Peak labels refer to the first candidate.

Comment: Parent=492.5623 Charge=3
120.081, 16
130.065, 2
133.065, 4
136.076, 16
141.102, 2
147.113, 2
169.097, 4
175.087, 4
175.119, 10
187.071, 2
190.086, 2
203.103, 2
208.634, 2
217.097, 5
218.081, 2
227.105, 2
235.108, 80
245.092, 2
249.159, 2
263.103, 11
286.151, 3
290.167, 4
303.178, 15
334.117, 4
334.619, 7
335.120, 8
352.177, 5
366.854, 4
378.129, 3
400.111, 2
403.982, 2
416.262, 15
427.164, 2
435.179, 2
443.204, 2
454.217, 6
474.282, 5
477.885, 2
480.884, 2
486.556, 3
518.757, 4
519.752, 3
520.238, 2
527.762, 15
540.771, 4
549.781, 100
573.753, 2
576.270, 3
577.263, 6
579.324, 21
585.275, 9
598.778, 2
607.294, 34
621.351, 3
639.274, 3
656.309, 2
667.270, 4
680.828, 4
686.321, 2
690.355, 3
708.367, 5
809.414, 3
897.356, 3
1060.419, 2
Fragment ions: 120.081 F immonium, 136.076 Y immonium, 141.102 internal PA-CO, 169.097 internal PA, 175.119 y1, 208.634 y3 2+, 235.108 a2, 245.092 b2-H2O, 263.103 b2, 286.151 y2-NH3, 290.167 y4 2+, 303.178 y2, 400.111 b3, 416.262 y3, 486.556 p-H2O 3+, 579.324 y4, 598.778 y10-NH3 2+, 607.294 y10 2+, 639.274 a6, 667.270 b6, 680.828 y11 2+, 690.355 y5-H2O, 708.367 y5, 809.414 y6, 897.356 b8, 1060.419 b9
Suggested sequence: DFDPAVTEYIQR plus a sodium ion in place of a proton (+21.982 Da), site not determined, probability 90%
From protein: Fructose-1,6-bisphosphatase 1 (FBP1, P09467)
Protein positions: 219-230
Species: Homo sapiens

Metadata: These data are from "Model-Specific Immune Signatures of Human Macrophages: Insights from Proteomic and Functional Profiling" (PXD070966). The sample was taken from Homo sapiens. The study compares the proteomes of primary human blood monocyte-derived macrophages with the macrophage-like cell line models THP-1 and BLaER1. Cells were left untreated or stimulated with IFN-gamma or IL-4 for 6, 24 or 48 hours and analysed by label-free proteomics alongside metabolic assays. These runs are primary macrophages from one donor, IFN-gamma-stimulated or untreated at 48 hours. The sample: material: PBMC-derived macrophages; treatment: IFN-gamma; dose: 10 ng/mL; time: 48 h; medium: RPMI-1640 with 5% human serum and M-CSF. The proteins were cleaved with trypsin. The instrument was Orbitrap Exploris 480, and the fragmentation method was HCD.